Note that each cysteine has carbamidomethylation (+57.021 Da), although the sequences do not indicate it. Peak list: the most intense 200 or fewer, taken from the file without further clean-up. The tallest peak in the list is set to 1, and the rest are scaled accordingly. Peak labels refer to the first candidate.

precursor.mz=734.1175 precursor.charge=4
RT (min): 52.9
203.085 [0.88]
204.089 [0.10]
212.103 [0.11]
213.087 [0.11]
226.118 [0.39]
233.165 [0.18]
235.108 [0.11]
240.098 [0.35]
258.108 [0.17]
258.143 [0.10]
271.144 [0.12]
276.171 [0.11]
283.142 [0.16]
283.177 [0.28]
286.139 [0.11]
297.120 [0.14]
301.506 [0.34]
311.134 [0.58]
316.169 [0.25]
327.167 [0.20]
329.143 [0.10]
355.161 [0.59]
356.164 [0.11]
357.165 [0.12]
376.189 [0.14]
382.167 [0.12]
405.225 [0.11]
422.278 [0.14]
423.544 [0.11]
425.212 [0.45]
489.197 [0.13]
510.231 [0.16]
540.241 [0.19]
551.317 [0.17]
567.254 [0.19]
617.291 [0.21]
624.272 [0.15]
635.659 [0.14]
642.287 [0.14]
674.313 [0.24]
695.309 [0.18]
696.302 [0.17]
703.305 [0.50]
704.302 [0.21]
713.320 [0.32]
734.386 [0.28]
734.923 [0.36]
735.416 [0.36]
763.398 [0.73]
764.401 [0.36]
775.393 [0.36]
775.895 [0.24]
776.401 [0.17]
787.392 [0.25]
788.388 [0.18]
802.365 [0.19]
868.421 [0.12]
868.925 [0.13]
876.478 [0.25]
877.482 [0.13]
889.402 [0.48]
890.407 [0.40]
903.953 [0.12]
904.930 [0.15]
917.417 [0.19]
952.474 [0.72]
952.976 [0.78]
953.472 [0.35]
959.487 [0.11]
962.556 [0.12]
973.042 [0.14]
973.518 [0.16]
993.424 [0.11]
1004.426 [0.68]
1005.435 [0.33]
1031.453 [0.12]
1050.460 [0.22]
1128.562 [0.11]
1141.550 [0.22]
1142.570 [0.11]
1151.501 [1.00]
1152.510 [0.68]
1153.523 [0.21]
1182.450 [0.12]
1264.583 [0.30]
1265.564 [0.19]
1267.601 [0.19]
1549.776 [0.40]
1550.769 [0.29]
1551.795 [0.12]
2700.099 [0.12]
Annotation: 226.12 -> int PAG, 240.10 -> b2-18, 258.11 -> b2, 283.18 -> int PGK, 311.13 -> b3-18, 329.14 -> b3, 355.16 -> int PAGE, 356.16 -> int PAGE iso1, 382.17 -> b4-18, 422.28 -> y3, 489.20 -> int PDEF, 510.23 -> b5-18, 551.32 -> y4, 567.25 -> b6-18, 617.29 -> int PDEFK, 624.27 -> b7-18, 642.29 -> b7, 674.31 -> int PGKDFE, 695.31 -> b8-18, 696.30 -> b8-17, 713.32 -> b8, 763.40 -> y6, 764.40 -> y6 iso1, 775.39 -> y13^2, 775.90 -> y13^2 iso1, 776.40 -> y13^2 iso2, 868.42 -> y15^2, 868.93 -> y15^2 iso1, 876.48 -> y7, 877.48 -> y7 iso1, 903.95 -> y16^2, 917.42 -> b10, 952.47 -> y17^2, 952.98 -> y17^2 iso1, 953.47 -> y17^2 iso2, 1267.60 -> y10, 1549.78 -> y13, 1550.77 -> y13 iso1
Candidates:
* EQAAQGGAFGLPAGEPGKDFELPDEFKK 0.99
Formula: C132H197N33O43
Mass error: +5.7 ppm
Intensity explained: 45%
Taxon: Streptomyces peucetius
Another precursor seems to contribute: AMIFDSVYDSYR [z=2] - 203.09 -> b2, 316.17 -> b3, 425.21 -> y3, 540.24 -> y4, 703.31 -> y5, 889.40 -> y7, 1004.43 -> y8, 1151.50 -> y9, 1264.58 -> y10

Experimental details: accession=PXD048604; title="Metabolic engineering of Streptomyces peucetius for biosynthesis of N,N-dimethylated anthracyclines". The biological material was derived from Streptomyces peucetius subsp. caesius. Digestion: trypsin. Acquisition: HCD on Q Exactive HF.